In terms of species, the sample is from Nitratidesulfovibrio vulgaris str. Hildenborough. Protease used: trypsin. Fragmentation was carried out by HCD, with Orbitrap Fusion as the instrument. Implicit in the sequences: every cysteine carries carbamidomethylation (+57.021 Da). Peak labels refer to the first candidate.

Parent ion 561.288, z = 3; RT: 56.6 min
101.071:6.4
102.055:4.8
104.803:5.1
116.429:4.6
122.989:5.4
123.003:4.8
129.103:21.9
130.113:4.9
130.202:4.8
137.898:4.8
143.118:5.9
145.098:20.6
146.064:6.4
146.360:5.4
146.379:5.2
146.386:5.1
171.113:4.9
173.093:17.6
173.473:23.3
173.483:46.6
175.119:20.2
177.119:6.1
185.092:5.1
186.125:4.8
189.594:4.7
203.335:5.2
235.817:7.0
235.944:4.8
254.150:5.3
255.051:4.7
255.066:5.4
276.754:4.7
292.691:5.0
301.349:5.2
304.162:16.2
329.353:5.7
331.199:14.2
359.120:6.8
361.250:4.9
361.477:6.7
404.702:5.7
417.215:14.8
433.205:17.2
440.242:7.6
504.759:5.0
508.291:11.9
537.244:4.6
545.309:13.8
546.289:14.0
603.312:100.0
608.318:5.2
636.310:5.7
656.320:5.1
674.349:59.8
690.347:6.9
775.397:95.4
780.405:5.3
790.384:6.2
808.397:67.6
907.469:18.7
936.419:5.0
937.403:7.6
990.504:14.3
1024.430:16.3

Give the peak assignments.
y1 +R at 175.119; y2 +E at 304.162; y3 +E at 433.205; y4 +L at 546.289; y5 +G at 603.312; y6 +A at 674.349; y7 +T at 775.397; y12^2 at 656.320; b2 +AT at 173.093; b5 +VVH at 508.291; b8 +GNE at 808.397; b8^2 at 404.702; b9 +V at 907.469; b10^2 +T at 504.759; b3-H2O at 254.150; b8-H2O at 790.384; b10-H2O at 990.504; a2 at 145.098; a8 at 780.405; internal GL-CO at 143.118; internal GL at 171.113; imm E at 102.055

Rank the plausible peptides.
1. ATVVHGNEVTAGLEER	very high, 99%

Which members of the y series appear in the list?
y1, y2, y3, y4, y5, y6, y7 and y12.

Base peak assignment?
m/z 603.312: y5, the last 5 residues (GLEER), charge 1+.

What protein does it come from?
CheA signal transduction histidine kinase (DVU_3172, Q725K1), residues 543 to 558.